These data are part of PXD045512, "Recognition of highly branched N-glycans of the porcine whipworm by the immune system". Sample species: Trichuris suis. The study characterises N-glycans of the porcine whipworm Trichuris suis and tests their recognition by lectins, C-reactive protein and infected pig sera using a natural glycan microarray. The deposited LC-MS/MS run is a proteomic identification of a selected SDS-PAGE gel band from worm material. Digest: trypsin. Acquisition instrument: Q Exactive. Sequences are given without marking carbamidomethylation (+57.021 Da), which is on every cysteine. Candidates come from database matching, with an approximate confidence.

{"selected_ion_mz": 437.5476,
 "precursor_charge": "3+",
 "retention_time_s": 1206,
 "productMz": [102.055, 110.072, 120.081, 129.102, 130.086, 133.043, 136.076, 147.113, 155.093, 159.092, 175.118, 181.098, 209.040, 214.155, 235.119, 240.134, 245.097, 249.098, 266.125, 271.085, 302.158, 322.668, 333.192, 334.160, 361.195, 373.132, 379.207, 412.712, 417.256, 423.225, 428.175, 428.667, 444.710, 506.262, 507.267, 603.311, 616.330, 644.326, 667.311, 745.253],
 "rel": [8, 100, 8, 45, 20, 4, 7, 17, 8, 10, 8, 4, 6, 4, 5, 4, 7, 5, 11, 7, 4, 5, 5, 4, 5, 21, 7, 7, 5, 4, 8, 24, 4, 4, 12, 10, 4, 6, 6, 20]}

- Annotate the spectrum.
  147.11 (y1 +K); 423.23 (y3 +FE); 667.31 (y5 +PM[Oxidation]); 334.16 (y5++); 266.13 (b2 +HQ); 379.21 (b3 +I); 507.27 (b4 +Q); 644.33 (b5 +H); 322.67 (b5++); 444.71 (b7++ +PM[Oxidation]); 129.10 (y1-H2O); 130.09 (y1-NH3); 506.26 (y4-CH4SO); 603.31 (y5-CH4SO); 249.10 (b2-NH3); 361.20 (b3-H2O); 616.33 (a5); 235.12 (int HP); 245.10 (int PM[Oxidation]); 102.06 (imm E); 110.07 (imm H); 120.08 (imm F)

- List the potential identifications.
  HQIQHPM[Oxidation]FEK
Confidence in the match: 99%

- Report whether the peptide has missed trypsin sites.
  None.

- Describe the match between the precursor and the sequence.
  The mass error is -2.1 ppm, as the calculated m/z is 437.5485.

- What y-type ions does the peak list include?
  y1, y3 and y5.